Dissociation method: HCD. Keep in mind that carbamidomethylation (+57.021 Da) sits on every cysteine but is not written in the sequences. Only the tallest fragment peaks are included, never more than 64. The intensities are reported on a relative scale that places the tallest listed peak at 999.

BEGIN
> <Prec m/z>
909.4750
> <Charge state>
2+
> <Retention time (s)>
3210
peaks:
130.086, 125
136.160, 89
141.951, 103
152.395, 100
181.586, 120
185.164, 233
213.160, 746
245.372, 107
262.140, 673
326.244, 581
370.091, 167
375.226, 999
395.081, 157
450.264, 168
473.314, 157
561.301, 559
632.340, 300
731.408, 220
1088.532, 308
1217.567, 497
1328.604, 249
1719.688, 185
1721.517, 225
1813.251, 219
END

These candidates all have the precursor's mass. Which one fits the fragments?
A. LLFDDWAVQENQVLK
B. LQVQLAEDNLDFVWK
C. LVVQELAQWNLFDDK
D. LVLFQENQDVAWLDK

Answer: D
Matched b and y ions per candidate: 2 for A, 0 for B, 2 for C and 10 for D.

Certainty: 0.99
Peak identities: {"375.226": "y3", "213.160": "b2", "262.140": "y2", "326.244": "b3", "561.301": "y4", "1217.567": "y10", "1088.532": "y9", "632.340": "y5", "1328.604": "y11-NH3", "185.164": "a2", "731.408": "y6", "473.314": "b4", "130.086": "y1-NH3"}